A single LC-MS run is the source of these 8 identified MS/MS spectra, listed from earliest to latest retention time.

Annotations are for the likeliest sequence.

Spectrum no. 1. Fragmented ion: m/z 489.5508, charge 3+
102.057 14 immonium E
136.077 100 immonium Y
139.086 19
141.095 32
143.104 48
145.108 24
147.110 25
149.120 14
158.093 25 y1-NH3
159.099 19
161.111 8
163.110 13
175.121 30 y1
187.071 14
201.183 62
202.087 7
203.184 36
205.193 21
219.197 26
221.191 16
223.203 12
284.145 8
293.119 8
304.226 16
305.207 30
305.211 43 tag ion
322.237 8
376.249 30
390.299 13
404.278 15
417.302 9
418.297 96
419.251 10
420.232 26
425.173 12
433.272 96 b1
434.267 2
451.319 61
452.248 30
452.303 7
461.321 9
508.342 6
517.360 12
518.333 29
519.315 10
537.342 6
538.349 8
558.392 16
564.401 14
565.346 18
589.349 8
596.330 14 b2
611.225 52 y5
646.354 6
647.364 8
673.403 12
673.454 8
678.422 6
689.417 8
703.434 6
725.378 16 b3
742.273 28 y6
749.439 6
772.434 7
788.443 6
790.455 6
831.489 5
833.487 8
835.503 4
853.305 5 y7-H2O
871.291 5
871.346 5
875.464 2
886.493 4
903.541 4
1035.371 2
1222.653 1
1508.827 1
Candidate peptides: {"(+304.21)-QYEMGEC(+45.99)TR": "probable, 95%"}
Mass error: -0.1 ppm

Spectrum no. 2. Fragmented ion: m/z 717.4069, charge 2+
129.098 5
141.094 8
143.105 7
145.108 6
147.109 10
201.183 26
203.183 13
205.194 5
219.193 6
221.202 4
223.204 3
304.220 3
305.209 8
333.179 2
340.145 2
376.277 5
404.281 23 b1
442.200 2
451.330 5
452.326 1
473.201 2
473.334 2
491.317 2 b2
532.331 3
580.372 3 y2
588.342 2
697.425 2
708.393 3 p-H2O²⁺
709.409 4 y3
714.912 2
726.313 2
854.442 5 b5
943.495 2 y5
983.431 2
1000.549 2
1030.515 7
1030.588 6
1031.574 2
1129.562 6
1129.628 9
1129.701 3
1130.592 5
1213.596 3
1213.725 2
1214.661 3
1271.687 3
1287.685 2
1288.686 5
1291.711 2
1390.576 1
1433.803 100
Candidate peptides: {"(+304.21)-VSSFEEK(+304.21)": "probable, 90%"}
Mass error: -2.1 ppm | Protein match: Malate dehydrogenase, mitochondrial (MDH2, P40926) | Protein positions: 308-314

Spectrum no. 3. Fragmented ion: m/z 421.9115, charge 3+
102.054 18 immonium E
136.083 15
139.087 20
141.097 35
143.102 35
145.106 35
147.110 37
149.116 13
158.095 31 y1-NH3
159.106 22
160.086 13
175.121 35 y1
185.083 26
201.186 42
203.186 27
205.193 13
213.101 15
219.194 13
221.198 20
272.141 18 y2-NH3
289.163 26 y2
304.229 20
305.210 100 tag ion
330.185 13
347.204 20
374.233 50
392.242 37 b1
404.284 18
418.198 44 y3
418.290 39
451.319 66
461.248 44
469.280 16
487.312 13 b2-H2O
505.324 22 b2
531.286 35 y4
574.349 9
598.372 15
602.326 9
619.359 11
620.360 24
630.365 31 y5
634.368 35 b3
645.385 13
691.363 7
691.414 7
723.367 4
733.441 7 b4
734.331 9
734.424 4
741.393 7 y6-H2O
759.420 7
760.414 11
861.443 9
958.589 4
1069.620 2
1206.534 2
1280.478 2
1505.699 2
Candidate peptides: {"(+304.21)-SIEVIENR": "confident, 99%"}
Mass error: -0.8 ppm | Protein match: Nuclear autoantigenic sperm protein (NASP, P49321) | Protein positions: 610-617

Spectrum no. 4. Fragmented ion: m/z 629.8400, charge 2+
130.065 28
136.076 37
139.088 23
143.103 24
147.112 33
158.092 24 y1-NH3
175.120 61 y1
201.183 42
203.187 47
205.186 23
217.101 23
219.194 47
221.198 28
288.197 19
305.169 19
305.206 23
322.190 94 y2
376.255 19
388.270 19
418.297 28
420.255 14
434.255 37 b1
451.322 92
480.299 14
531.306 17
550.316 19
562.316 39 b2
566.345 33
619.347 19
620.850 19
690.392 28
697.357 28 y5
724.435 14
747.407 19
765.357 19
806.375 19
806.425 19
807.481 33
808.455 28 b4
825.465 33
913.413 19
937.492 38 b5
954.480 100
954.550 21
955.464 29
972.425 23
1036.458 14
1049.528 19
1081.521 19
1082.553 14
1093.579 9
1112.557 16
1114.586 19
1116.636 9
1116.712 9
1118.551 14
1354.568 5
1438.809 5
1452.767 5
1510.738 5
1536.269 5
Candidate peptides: {"(+304.21)-EQFVEFR": "probable, 95%"}
Mass error: -0.5 ppm | Protein match: Calumenin (CALU, O43852) | Protein positions: 235-241

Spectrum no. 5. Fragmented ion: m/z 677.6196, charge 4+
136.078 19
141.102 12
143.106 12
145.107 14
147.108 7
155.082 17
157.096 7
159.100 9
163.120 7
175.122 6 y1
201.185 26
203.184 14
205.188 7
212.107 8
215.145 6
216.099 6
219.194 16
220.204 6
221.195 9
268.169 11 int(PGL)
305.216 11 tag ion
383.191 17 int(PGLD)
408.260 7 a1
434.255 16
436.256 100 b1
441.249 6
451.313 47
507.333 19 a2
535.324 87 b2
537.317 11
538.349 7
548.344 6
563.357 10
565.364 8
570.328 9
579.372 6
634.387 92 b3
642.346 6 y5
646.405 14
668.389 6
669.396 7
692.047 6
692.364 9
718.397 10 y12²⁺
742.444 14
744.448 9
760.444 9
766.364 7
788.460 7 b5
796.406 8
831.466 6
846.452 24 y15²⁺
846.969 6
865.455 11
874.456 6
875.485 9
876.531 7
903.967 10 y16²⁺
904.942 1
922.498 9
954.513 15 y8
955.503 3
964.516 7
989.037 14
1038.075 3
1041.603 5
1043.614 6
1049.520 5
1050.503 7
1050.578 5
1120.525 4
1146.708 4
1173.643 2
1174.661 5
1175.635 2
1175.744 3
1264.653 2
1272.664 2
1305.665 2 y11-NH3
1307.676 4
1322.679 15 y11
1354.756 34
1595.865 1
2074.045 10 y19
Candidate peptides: {"(+304.21)-MVVPGLDGAQIPRDPSQQELPR": "confident, 99%"}
Mass error: +2.3 ppm | Protein match: Fatty acid synthase (FASN, P49327) | Protein positions: 1159-1180

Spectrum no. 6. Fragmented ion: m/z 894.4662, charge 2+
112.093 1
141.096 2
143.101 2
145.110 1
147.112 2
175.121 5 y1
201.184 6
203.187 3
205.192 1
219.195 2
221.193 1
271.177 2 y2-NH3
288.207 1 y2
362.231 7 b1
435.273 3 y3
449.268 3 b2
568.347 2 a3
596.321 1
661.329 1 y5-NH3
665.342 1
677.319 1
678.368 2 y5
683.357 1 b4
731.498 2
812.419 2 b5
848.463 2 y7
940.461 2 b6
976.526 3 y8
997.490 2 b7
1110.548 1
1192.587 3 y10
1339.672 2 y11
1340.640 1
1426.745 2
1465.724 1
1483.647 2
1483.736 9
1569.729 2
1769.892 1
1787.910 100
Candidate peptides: {"(+304.21)-GSFSEQGINEFLR": "confident, 99%"}
Mass error: +1.2 ppm | Protein match: Protein disulfide-isomerase A6 (PDIA6, Q15084) | Protein positions: 374-386

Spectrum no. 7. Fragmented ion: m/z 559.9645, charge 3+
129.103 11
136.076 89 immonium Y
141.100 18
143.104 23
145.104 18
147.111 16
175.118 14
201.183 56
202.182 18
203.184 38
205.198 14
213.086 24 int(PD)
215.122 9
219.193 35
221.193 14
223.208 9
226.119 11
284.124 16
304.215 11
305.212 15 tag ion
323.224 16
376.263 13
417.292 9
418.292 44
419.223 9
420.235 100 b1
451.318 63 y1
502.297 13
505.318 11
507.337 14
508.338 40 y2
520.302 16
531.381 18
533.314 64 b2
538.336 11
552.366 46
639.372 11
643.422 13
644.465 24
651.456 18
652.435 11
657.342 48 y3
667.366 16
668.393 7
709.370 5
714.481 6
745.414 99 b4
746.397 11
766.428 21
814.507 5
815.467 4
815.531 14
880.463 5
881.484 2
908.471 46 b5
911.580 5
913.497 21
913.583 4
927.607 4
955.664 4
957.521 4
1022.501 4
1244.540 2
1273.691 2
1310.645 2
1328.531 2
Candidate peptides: {"(+304.21)-DIPDYLC(+45.99)GK(+304.21)": "confident, 99%"}
Mass error: -0.6 ppm | Protein match: E3 ubiquitin-protein ligase CHIP (STUB1, Q9UNE7) | Protein positions: 226-234

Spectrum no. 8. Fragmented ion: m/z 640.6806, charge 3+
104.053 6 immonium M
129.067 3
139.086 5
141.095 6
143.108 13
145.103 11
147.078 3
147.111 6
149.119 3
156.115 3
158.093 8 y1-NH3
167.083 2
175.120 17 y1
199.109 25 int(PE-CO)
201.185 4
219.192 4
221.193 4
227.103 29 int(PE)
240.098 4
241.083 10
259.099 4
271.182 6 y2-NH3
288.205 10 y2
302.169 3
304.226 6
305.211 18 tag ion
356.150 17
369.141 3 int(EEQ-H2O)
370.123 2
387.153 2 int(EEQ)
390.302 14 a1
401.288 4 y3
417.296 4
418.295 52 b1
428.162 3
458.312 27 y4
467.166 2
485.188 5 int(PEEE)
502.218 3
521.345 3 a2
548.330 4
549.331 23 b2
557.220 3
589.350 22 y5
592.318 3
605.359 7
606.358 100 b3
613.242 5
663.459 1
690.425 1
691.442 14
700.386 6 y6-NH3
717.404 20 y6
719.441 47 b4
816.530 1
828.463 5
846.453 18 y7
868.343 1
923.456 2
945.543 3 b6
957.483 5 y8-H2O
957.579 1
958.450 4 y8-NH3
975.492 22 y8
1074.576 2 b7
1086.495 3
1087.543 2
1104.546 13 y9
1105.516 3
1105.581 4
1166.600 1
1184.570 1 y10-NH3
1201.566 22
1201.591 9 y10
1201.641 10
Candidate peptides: {"(+304.21)-IMGIPEEEQMGLLR": "confident, 99%"}
Mass error: +1.9 ppm | Protein match: Myosin-9 (MYH9, P35579) | Protein positions: 328-341

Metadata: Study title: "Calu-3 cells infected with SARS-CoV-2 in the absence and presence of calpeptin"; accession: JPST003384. The origin of the sample is Homo sapiens. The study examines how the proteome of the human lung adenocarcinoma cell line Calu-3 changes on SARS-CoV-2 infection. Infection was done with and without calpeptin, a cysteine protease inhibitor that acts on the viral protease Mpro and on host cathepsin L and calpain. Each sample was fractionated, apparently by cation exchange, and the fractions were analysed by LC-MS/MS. Experimental condition: strain: Calu-3; material: cells. Protease used: trypsin. Spectra from TripleTOF 5600.